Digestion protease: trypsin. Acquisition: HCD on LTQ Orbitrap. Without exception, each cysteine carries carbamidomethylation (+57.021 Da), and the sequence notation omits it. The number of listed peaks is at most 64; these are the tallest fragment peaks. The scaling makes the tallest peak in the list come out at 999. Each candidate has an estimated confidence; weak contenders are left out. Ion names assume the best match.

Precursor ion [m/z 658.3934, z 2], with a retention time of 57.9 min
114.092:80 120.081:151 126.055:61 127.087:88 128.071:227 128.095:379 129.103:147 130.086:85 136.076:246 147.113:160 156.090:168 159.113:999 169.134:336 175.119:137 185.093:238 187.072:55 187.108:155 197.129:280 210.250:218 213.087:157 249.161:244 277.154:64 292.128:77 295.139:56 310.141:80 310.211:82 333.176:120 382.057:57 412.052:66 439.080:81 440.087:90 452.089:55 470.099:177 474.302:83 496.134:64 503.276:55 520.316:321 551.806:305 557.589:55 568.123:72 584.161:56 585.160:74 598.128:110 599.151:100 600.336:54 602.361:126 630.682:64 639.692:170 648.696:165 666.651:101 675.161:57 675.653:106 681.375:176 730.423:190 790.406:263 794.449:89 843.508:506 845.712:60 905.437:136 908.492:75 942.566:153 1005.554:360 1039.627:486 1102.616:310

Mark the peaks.
175.119 [y1 +R], 474.302 [y4 +SLV], 602.361 [y5 +Q], 730.423 [y6 +Q], 843.508 [y7 +L], 942.566 [y8 +V], 1039.627 [y9 +P], 520.316 [y9++], 277.154 [b2 +LY], 249.161 [a2], 310.211 [int PVL], 136.076 [Y immonium]

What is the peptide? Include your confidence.
LYPVLQQSLVR (high, 99%)

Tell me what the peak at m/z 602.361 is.
m/z 602.361 is identified as y5, representing the last 5 residues (QSLVR), charge 1+.

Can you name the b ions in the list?
b2.

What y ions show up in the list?
y1, y4, y5, y6, y7, y8 and y9.